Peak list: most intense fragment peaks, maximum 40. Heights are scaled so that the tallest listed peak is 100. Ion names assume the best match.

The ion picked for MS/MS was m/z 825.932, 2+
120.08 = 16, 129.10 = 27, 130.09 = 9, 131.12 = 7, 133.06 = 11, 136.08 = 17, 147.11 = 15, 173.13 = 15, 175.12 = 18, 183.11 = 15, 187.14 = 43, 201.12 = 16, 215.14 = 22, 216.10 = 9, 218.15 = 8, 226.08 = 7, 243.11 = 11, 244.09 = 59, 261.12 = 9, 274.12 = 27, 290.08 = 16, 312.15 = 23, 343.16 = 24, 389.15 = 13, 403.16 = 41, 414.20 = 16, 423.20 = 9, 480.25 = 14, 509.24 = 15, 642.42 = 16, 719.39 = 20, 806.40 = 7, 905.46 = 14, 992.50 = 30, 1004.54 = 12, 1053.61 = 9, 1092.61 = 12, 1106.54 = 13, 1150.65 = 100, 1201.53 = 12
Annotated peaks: 147.11 -> y1 | 719.39 -> y6 | 1092.61 -> y9 | 215.14 -> b2 | 129.10 -> y1-H2O | 130.09 -> y1-NH3 | 187.14 -> a2 | 136.08 -> Imm-Y
Putative IDs: {"TLAGDTPYITTEQLK": "90%"}
PTMs: none
Intensity explained: 21%
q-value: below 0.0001
Protein: Putative alpha-actinin (A0A3Q0KE94)
Precursor neutral mass: 1649.849 Da
Order taken from the database: T1-L2, A3-T6, P7-I9, T10-L14

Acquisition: The biological source of the sample is Schistosoma mansoni. Sample conditions: material: male posterior third (back end); time: adult, 45 days after mouse infection; sex: male. Digestion enzyme: trypsin.